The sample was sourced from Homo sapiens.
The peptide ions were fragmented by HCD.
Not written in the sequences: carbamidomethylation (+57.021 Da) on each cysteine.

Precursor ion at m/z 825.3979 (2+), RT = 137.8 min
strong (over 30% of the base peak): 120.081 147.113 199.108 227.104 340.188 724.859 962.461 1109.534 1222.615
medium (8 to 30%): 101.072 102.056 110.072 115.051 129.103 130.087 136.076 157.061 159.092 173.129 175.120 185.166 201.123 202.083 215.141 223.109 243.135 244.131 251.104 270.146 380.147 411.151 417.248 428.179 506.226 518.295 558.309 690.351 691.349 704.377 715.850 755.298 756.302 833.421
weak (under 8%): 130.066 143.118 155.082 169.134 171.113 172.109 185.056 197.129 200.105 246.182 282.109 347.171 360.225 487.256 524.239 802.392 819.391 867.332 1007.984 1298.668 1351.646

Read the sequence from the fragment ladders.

Precursor at m/z 825.3979 and 2+, hence neutral mass 1648.781 Da.

y ions read from the C-terminal end; the starting point is water plus a proton (19.018):
y1 147.113: +128.095 = K
y2 246.182: +99.069 = V
y3 360.225: +114.043 = N
y4 417.248: +57.023 = G
y5 518.295: +101.047 = T
y6 704.377: +186.082 = W
y7 833.421: +129.044 = E
y8 962.461: +129.040 = E
y9 1109.534: +147.073 = F
y10 1222.615: +113.081 = L/I
From the end of the y ladder to the whole peptide (MH+): 427.17 = a gap of unknown composition

In the b series, reading runs from the N-terminus and begins at a proton (1.007):
b2 202.083: +201.076 = a gap that fits N + S (order open)
b4 428.179: +226.096 = a gap that fits E + P (order open)

That gives [gap 201.076][gap 226.096]LFEEWTGNVK; these steps do not settle the rest. Each L may be isoleucine.

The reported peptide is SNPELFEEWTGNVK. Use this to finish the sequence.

Gap 201.076 -> SN (201.075)
Gap 226.096 -> PE (226.095)
The peptide's calculated mass is 1648.773 Da.

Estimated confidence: 99%
Interpreted peaks: Imm-E at 102.056 | Imm-F at 120.081 | y1-H2O at 129.103 | y1-NH3 at 130.087 | y1 at 147.113 | Imm-W at 159.092 | b2-NH3 at 185.056 | internal PE-CO at 199.108 | b2 at 202.083 | internal EL-CO at 215.141 | internal PE at 227.104 | internal EL at 243.135 | y2 at 246.182 | b3-NH3 at 282.109 | internal PEL at 340.188 | y3 at 360.225 | b4-NH3 at 411.151 | y4 at 417.248 | b4 at 428.179 | internal PELF at 487.256 | y5 at 518.295 | b5-NH3 at 524.239 | y6 at 704.377 | y12-H2O^2 at 715.850 | y12^2 at 724.859 | y7 at 833.421 | y8 at 962.461 | y9 at 1109.534 | y10 at 1222.615